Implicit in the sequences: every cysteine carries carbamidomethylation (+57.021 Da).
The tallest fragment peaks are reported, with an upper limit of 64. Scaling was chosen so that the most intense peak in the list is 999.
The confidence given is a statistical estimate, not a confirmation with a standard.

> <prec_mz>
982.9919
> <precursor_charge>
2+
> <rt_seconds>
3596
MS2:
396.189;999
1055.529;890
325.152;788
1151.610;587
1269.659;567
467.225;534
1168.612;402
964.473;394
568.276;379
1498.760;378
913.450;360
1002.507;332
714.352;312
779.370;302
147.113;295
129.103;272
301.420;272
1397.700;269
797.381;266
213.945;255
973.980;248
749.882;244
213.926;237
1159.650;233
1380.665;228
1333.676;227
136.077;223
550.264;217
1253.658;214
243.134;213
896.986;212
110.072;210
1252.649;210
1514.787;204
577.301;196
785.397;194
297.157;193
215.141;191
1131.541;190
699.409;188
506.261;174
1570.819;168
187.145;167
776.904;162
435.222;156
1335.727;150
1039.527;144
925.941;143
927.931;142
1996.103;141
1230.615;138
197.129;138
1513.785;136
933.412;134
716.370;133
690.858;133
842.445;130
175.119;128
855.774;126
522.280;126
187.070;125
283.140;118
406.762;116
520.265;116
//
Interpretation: [Gln->pyro-Glu]-QAAAAATQTIAAAQHAASSNK - confident
PTMs: cyclisation to pyroglutamate on the N-terminus
Calculated monoisotopic mass: 1963.9712 Da
Precursor mass error: -1.0 ppm
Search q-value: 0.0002
Source protein: Talin-1 isoform X1 (tln1, A0A8M2B1K5)
Neutral mass: 1963.969 Da
Residues the ladder does not order: Q1-A4, A13-Q14, S18-N20
Peak assignments: 147.113 [y1]; 435.222 [y4]; 506.261 [y5]; 577.301 [y6]; 714.352 [y7]; 913.450 [y9]; 1055.529 [y11]; 1168.612 [y12]; 1269.659 [y13]; 1397.700 [y14]; 1498.760 [y15]; 749.882 [y15++]; 785.397 [y16++]; 325.152 [b4]; 396.189 [b5]; 467.225 [b6]; 568.276 [b7]; 797.381 [b9]; 129.103 [y1-H2O]; 1252.649 [y13-NH3]; 1380.665 [y14-NH3]; 690.858 [y14-NH3++]; 776.904 [y16-NH3++]; 550.264 [b7-H2O]; 779.370 [b9-H2O]; 964.473 [b11-NH3]; 297.157 [a4]; 973.980 [parent-H2O++]; 187.145 [internal TI-CO]; 197.129 [internal TI-H2O]; 215.141 [internal TI]; 110.072 [Imm-H]; 1253.658 [y13-NH3 M+1]

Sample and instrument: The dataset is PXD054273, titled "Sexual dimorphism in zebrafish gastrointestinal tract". Sample: Danio rerio. Enzyme: trypsin. These are HCD spectra acquired on Q Exactive HF.